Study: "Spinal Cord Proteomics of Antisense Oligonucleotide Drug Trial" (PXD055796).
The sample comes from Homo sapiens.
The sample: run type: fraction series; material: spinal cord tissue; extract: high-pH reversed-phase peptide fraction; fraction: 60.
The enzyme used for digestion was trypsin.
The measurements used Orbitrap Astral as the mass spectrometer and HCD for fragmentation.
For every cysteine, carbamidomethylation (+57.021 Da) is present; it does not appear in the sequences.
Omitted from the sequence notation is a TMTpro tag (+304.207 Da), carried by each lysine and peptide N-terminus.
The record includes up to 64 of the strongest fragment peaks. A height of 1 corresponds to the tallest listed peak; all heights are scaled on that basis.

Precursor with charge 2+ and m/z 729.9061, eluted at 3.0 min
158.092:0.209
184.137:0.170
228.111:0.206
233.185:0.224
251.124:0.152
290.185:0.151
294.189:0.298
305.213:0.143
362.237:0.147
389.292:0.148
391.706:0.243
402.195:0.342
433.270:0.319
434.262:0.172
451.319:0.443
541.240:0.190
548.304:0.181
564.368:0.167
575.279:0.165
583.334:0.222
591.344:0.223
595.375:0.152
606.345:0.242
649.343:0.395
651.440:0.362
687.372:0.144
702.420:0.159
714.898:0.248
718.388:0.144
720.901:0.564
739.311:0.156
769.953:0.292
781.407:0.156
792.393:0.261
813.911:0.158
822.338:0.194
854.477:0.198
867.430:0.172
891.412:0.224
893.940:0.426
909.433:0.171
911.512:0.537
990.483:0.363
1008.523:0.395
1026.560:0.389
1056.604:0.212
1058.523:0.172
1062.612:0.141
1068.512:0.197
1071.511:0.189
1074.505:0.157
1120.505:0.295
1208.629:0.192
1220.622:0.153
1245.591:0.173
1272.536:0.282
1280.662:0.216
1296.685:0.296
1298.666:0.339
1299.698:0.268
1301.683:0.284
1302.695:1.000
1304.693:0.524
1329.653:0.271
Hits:
1. QDEMTVK (fairly confident, 95%)
Molecular formula: C50[13C]14H109N11[15N]4O20S | Mass error: -4.7 ppm | Intensity explained: 27% | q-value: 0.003 | Source protein: L-fucose kinase (FCSK, Q8N0W3) | Protein positions: 768-774
Peak identities:
  451.32 y1 +K
  651.44 y3 +TV
  911.51 y5 +EM
  1026.56 y6 +D
  433.27 b1 +Q
  548.30 b2 +D
  909.43 b5 +EMT
  1008.52 y6-H2O
  891.41 b5-H2O
  990.48 b6-H2O
  649.34 a3
  720.90 p-H2O++
  305.21 tag ion